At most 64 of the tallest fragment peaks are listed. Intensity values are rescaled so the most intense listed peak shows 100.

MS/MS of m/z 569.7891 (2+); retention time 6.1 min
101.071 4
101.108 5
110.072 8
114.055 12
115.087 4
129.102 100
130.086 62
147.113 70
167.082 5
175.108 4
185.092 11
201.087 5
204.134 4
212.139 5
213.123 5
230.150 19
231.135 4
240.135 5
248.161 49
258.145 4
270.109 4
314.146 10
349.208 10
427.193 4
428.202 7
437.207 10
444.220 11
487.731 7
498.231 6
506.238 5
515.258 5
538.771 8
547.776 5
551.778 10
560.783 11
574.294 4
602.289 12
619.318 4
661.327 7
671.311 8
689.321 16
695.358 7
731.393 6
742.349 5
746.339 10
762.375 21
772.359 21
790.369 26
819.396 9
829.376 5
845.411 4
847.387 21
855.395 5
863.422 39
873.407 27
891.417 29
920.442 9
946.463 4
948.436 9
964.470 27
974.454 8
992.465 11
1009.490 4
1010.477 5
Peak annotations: 101.108 -> immonium K, 114.055 -> b1+, 129.102 -> y1-H2O+, 130.086 -> y1-NH3+, 147.113 -> y1+, 201.087 -> b2+, 230.150 -> y2-H2O+, 231.135 -> y2-NH3+, 248.161 -> y2+, 270.109 -> b3-H2O+, 349.208 -> y3+, 427.193 -> b4-NH3+, 437.207 -> b9-H2O++, 444.220 -> b4+, 487.731 -> b10-H2O++, 498.231 -> b5-NH3+, 515.258 -> b5+, 560.783 -> precursor-H2O++, 574.294 -> a6+, 602.289 -> b6+, 661.327 -> a7+, 671.311 -> b7-H2O+, 689.321 -> b7+, 695.358 -> y7+, 762.375 -> a8+, 772.359 -> b8-H2O+, 790.369 -> b8+, 863.422 -> a9+, 873.407 -> b9-H2O+, 891.417 -> b9+, 964.470 -> a10+, 974.454 -> b10-H2O+, 992.465 -> b10+
Likeliest peptide: (+42.01)-ASSRASSTTTK, probability 99%
Modified residues: acetylation on the N-terminus
Elemental formula: C44H79N15O20
Theoretical neutral mass: 1137.5626 Da
Bonds covered: 9 of 10
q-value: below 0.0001
Source protein: U4/U6 small nuclear ribonucleoprotein Prp4 (Prpf4, Q9DAW6)
Observed mass: 1137.564 Da
Order not fixed by the main ion series: S3-R4

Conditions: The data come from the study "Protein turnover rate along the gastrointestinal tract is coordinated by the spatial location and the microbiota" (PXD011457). Derived from Mus musculus. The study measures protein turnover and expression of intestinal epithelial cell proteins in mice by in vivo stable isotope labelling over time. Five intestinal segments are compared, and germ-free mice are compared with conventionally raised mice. Sample details: fraction: SAX fraction pH 11. The protease used was trypsin. Fragmentation = HCD.